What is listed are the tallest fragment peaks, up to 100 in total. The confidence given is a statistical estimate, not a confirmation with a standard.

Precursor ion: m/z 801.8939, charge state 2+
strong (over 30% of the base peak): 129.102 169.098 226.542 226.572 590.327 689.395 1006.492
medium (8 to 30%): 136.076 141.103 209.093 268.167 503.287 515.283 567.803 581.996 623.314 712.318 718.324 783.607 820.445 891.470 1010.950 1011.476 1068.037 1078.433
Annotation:
y4 503.287
y5 590.327
y6 689.395
y7 820.445
y8 891.470
y9 1006.492
y10(2+) 567.803
b6 712.318
y11-H2O(2+) 623.314
Best candidate: [Gln->pyro-Glu]-QLDEKDAMVSQLSR
Probability: 0.99
Not ruled out: none close
Modifications: cyclisation to pyroglutamate on the N-terminus
Elemental formula: C66H111N19O25S
Theoretical neutral mass: 1601.7719 Da
Precursor mass error: +0.8 ppm
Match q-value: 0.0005
Organism: Homo sapiens
Residues whose order the peaks leave open: Q1-E4, Q11-R14

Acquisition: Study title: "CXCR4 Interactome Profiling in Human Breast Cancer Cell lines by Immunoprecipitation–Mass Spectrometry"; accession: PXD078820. Taxon: Homo sapiens. Experimental condition: material: breast cancer cells; treatment: IgG control immunoprecipitation. The peptides result from digestion with trypsin. Fragment spectra were generated by HCD and measured on Q Exactive HF.